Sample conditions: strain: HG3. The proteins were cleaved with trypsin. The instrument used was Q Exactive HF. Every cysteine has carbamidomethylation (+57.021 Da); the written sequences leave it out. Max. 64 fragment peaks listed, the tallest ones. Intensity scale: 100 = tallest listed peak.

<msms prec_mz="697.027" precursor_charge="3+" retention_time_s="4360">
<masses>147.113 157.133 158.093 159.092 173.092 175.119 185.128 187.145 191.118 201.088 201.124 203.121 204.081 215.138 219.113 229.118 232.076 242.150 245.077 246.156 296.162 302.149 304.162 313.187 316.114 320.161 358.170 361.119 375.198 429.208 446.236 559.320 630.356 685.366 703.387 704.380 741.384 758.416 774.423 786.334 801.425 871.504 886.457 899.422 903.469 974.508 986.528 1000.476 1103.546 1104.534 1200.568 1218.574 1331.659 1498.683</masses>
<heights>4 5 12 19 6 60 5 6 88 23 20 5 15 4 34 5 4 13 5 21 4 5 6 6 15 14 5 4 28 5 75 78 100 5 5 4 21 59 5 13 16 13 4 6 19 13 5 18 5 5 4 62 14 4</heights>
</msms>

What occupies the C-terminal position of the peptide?
It is arginine (R).

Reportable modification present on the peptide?
No, none.

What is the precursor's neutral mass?
2088.059 Da, which is the difference m/z − 1.00728 multiplied by 3.

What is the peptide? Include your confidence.
#1 AFTLNRAEAEDLQALAAER (near certain)

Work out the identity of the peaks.
y6 (630.356) | a2 (191.118) | y5 (559.320) | y4 (446.236) | b11 (1218.574) | y1 (175.119) | y7 (758.416) | b2 (219.113) | y3 (375.198) | int AE (201.088) | y7-NH3 (741.384) | int DL-CO (201.124) | b8 (903.469) | int AED (316.114) | b3 (320.161) | b12 (1331.659) | int LQ (242.150) | y8 (871.504) | b9 (974.508) | y1-NH3 (158.093) | int AE-CO (173.092) | y2 (304.162) | int TL-CO (187.145) | int LQA (313.187) | y3-NH3 (358.170) | y9 (986.528) | b3-H2O (302.149) | int AL (185.128) | int AL-CO (157.133) | int ED (245.077) | b10 (1103.546) | int DL (229.118) | b6 (703.387) | b7 (774.423) | y4-NH3 (429.208) | b11-H2O (1200.568) | int TL (215.138)